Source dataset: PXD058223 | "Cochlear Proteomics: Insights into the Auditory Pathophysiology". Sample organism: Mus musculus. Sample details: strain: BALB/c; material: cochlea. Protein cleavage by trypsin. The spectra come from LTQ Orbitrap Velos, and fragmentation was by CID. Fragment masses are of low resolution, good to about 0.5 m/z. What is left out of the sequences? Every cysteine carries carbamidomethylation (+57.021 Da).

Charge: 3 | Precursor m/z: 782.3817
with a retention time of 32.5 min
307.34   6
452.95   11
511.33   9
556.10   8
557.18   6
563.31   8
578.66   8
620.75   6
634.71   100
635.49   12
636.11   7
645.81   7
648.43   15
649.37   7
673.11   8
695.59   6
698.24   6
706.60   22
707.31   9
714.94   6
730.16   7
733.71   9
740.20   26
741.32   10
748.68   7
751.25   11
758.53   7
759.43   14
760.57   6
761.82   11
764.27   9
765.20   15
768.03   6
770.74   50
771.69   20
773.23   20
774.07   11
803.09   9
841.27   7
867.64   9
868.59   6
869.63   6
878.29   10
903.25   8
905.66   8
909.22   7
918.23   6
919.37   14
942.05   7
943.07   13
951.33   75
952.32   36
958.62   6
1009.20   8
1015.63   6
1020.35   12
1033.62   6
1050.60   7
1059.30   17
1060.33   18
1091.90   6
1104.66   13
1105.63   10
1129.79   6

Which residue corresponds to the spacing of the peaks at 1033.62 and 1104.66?
Subtraction gives 71.04, which matches the residue mass of alanine (A) (71.04).

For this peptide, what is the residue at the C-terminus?
K = lysine.

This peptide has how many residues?
The peptide is 20 residues long.

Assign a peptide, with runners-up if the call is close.
  EVTDPAKCNLLAEKQHGFCK (prob. 0.99)

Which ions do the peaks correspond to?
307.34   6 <n/a>
452.95   11 <y7²⁺>
511.33   9 <y4>
556.10   8 <n/a>
557.18   6 <n/a>
563.31   8 <n/a>
578.66   8 <y14³⁺>
620.75   6 <n/a>
634.71   100 <y16³⁺>
635.49   12 <n/a>
636.11   7 <n/a>
645.81   7 <n/a>
648.43   15 <y5>
649.37   7 <y5+i>
673.11   8 <y17³⁺>
695.59   6 <n/a>
698.24   6 <n/a>
706.60   22 <y18³⁺>
707.31   9 <n/a>
714.94   6 <n/a>
730.16   7 <n/a>
733.71   9 <n/a>
740.20   26 <n/a>
741.32   10 <n/a>
748.68   7 <n/a>
751.25   11 <n/a>
758.53   7 <y6-H2O>
759.43   14 <y6-NH3>
760.57   6 <y6-NH3+i>
761.82   11 <n/a>
764.27   9 <n/a>
765.20   15 <n/a>
768.03   6 <n/a>
770.74   50 <n/a>
771.69   20 <n/a>
773.23   20 <n/a>
774.07   11 <n/a>
803.09   9 <y13²⁺>
841.27   7 <n/a>
867.64   9 <n/a>
868.59   6 <n/a>
869.63   6 <n/a>
878.29   10 <n/a>
903.25   8 <n/a>
905.66   8 <n/a>
909.22   7 <n/a>
918.23   6 <b16²⁺>
919.37   14 <n/a>
942.05   7 <n/a>
943.07   13 <n/a>
951.33   75 <y16²⁺>
952.32   36 <n/a>
958.62   6 <n/a>
1009.20   8 <n/a>
1015.63   6 <n/a>
1020.35   12 <b18²⁺>
1033.62   6 <y8>
1050.60   7 <n/a>
1059.30   17 <y18²⁺>
1060.33   18 <n/a>
1091.90   6 <n/a>
1104.66   13 <y9>
1105.63   10 <y9+i>
1129.79   6 <n/a>

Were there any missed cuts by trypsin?
Missed sites: 2, after K7 and K14.

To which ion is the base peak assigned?
The signal at m/z 634.71 corresponds to y16³⁺, namely the last 16 residues (PAKCNLLAEKQHGFCK), charge 3+.

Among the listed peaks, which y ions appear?
y4, y5, y7, y8, y9, y13, y14, y16, y17 and y18.

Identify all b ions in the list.
b16 and b18.